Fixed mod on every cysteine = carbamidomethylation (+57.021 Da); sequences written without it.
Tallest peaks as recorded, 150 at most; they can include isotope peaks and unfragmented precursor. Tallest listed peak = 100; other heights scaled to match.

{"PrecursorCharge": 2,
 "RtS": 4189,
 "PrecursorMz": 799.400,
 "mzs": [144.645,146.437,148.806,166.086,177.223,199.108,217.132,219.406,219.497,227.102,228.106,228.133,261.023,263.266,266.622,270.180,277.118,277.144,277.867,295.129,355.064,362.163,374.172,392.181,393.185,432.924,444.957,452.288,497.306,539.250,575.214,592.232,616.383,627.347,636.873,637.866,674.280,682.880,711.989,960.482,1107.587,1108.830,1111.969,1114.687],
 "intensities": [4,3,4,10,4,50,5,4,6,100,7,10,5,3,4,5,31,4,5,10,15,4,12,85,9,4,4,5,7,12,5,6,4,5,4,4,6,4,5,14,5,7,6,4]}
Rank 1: IGVVQFSNDVFPEF
Assignment confidence: 99%
Calculated monoisotopic mass: 1596.7824 Da
Bonds covered: 7 of 13
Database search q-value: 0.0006
Protein match: Collagen alpha-3(VI) chain (Col6a3, E9PWQ3)
Location: 1472-1485
Taxon: Mus musculus
Order taken from the database: I1-V3, V4-Q5, F6-D9
Ion assignments:
166.09 y1
270.18 b3
277.12 y2-H2O
295.13 y2
374.17 y3-H2O
392.18 y3
393.19 y3 M+1
497.31 b5
539.25 y4
627.35 b6-NH3
960.48 b9

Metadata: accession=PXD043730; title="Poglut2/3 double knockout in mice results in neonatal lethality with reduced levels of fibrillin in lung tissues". Sampled organism(s): Mus musculus. Enzyme: trypsin. Run on Q Exactive, fragmented with HCD.